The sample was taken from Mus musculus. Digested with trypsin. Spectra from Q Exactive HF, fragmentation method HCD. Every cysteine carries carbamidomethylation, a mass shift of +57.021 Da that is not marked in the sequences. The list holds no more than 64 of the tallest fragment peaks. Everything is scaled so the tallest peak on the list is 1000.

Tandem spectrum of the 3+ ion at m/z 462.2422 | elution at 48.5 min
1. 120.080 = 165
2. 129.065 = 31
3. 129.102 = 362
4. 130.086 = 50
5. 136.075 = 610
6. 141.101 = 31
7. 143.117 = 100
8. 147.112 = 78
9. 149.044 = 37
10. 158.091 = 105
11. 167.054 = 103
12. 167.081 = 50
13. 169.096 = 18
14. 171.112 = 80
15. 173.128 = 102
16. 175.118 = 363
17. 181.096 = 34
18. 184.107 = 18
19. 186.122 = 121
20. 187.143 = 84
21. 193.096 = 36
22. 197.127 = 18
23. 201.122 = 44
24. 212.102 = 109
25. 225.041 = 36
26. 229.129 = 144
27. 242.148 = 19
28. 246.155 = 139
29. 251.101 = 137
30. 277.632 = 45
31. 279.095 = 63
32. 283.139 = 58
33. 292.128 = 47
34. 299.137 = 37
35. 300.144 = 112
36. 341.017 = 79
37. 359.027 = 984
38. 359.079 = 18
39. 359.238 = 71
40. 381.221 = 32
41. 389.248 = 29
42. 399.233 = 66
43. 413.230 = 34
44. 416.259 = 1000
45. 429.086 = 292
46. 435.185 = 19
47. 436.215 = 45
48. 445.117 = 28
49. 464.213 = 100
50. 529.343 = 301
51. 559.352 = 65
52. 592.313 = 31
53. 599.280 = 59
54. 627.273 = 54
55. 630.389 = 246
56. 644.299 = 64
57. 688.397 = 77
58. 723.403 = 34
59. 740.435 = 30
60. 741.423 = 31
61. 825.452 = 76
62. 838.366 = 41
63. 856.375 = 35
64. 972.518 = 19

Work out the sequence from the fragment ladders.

The neutral mass of the precursor (m/z 462.2422, 3+) is 1383.705 Da.

y series from the C-terminal end, starting value H2O + H+ (19.018):
y1 175.118: +156.100 = R
y2 246.155: +71.037 = A
y3 359.238: +113.083 = L/I
y4 416.259: +57.021 = G
y5 529.343: +113.084 = L/I
y6 630.389: +101.046 = T
How far from the last y ion to MH+? 754.32 = residues not identified by this step

b series | from N-terminus | start H+ (1.007):
b2 186.122: +185.115 = tentatively G + K, order unknown
b4 464.213: +278.091 = tentatively D + Y, or F + M, or M + M(+15.99), order unknown
b5 627.273: +163.060 = Y
b7 856.375: +229.102 = tentatively Q + T, order unknown

From b 627.273, y 630.389 and the neutral mass: 128.06 = Q

Sequence with mass gaps: [185.115 Da][278.091 Da]YQTLGLAR. Leu and Ile weigh the same, so both are written L.

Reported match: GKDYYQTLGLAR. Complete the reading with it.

Gap 185.115 -> GK (185.116)
Gap 278.091 -> DY (278.090)
Its calculated mass is 1383.715 Da, and the precursor gives 1383.705.

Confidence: high
Peak identities: {"175.118": "y1", "246.155": "y2", "359.238": "y3", "416.259": "y4", "529.343": "y5", "630.389": "y6", "186.122": "b2", "464.213": "b4", "627.273": "b5", "856.375": "b7", "158.091": "y1-NH3", "229.129": "y2-NH3", "399.233": "y4-NH3", "740.435": "y7-H2O", "741.423": "y7-NH3", "169.096": "b2-NH3", "283.139": "b3-H2O", "838.366": "b7-H2O", "436.215": "a4", "599.280": "a5", "143.117": "int LG-CO", "171.112": "int LG", "242.148": "int GLA", "251.101": "int DY-CO", "279.095": "int DY", "292.128": "int YQ", "136.075": "imm Y"}